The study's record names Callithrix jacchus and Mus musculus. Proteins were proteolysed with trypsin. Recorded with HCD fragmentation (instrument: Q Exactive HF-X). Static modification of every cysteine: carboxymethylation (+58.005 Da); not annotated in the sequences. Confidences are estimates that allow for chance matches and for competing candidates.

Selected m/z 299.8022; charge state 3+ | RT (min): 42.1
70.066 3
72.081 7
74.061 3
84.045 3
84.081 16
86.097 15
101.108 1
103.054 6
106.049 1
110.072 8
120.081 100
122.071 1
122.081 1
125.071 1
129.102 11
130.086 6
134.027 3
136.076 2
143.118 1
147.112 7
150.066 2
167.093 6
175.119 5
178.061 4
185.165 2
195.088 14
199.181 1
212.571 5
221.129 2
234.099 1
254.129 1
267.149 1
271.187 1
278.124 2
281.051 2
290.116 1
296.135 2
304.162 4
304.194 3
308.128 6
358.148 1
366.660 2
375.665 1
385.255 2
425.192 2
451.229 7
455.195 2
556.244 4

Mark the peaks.
y1^2 74.061, K-NH3 immonium 84.081, K immonium 101.108, H immonium 110.072, F immonium 120.081, y1-H2O 129.102, y1-NH3 130.086, y1 147.112, int(GH-CO) 167.093, int(GH) 195.088, int(GHT-H2O) 278.124, y2-H2O 290.116, int(GHT) 296.135, y2 308.128, y6-H2O^2 366.660, y6^2 375.665, b4-H2O 425.192, y3 455.195, y4 556.244

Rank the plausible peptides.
{"FGHTFCK": 0.99}

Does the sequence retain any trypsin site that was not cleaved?
No, none.

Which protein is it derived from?
Transcriptional activator protein Pur-alpha (Pura, P42669, Mus musculus), residues 266 to 272 (not unique: other genes encoding it, 1).

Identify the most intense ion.
At m/z 120.081 the ion is F immonium, which denotes the immonium ion of phenylalanine.

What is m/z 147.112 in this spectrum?
The peak at m/z 147.112 belongs to y1, i.e. the last residue (K), charge 1+.